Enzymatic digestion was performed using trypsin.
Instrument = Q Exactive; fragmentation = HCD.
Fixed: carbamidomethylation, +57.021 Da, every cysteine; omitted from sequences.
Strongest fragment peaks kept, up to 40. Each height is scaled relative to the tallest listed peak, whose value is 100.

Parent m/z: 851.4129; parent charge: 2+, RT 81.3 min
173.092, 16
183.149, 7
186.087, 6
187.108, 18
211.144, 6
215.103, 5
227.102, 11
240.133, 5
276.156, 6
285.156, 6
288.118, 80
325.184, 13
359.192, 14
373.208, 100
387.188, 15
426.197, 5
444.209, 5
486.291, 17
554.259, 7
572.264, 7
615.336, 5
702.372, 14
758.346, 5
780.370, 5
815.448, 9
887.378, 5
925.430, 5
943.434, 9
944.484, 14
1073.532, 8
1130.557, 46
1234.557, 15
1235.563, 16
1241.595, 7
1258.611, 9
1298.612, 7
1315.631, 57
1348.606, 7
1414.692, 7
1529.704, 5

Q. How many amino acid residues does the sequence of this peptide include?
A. Length: 16 residues.

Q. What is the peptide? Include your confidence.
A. TADVGQGEELSEIPEK (confidence 99%)

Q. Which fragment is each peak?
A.
276.156	y2
373.208	y3
486.291	y4
615.336	y5
702.372	y6
815.448	y7
944.484	y8
1073.532	y9
1130.557	y10
1258.611	y11
1315.631	y12
1414.692	y13
1529.704	y14
173.092	b2
288.118	b3
387.188	b4
444.209	b5
572.264	b6
758.346	b8
887.378	b9
1241.595	y11-NH3
1298.612	y12-NH3
426.197	b5-H2O
554.259	b6-H2O
359.192	a4
183.149	int IP-CO
186.087	int GQ
187.108	int DV-CO
211.144	int IP
215.103	int DV
227.102	int PE
285.156	int VGQ

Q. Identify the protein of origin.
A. Argininosuccinate synthase (argG, O67213), residues 34 to 49.

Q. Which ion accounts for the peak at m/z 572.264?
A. m/z 572.264 = b6; the first 6 residues (TADVGQ), charge 1+.